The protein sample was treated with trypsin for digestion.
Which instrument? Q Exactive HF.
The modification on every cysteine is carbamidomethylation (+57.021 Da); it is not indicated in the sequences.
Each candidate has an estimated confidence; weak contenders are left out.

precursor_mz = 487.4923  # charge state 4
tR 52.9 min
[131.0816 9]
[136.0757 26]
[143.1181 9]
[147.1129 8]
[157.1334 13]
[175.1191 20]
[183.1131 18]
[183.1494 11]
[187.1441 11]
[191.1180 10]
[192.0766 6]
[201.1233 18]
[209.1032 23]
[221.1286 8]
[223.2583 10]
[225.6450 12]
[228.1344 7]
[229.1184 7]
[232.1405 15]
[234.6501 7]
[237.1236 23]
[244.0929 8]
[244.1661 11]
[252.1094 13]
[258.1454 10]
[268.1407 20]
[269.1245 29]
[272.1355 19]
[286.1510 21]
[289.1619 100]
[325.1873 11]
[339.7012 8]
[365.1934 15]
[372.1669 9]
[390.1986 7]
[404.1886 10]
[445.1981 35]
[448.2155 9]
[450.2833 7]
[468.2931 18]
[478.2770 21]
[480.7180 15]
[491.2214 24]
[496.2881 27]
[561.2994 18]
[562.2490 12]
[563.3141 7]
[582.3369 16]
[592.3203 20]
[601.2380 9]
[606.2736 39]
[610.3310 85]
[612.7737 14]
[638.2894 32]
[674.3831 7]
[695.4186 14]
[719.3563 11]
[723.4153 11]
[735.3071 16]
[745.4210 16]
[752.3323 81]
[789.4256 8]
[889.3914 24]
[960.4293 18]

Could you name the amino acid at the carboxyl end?
R, arginine.

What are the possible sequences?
{"ERPLNLTYAHNFSDNR": "99%"}

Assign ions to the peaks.
136.0757 (immonium Y); 175.1191 (y1); 209.1032 (int(AH)); 228.1344 (int(LN)); 252.1094 (int(HN)); 268.1407 (b2-18); 269.1245 (b2-17); 272.1355 (y2-17); 286.1510 (b2); 289.1619 (y2); 325.1873 (int(PLN)); 365.1934 (b3-18); 372.1669 (int(YAH)); 404.1886 (y3); 445.1981 (y7(2+)); 468.2931 (a4); 478.2770 (b4-18); 480.7180 (y8(2+)); 491.2214 (y4); 496.2881 (b4); 562.2490 (y9(2+)); 582.3369 (a5); 592.3203 (b5-18); 610.3310 (b5); 612.7737 (y10(2+)); 638.2894 (y5); 695.4186 (a6); 723.4153 (b6); 735.3071 (y6-17); 752.3323 (y6); 889.3914 (y7); 960.4293 (y8)
Likely interfering peptide: EVALLTDGR, charge 2, m/z 487.27; its peaks: 229.1184 (b2); 232.1405 (y2); 448.2155 (y4); 561.2994 (y5); 674.3831 (y6); 745.4210 (y7)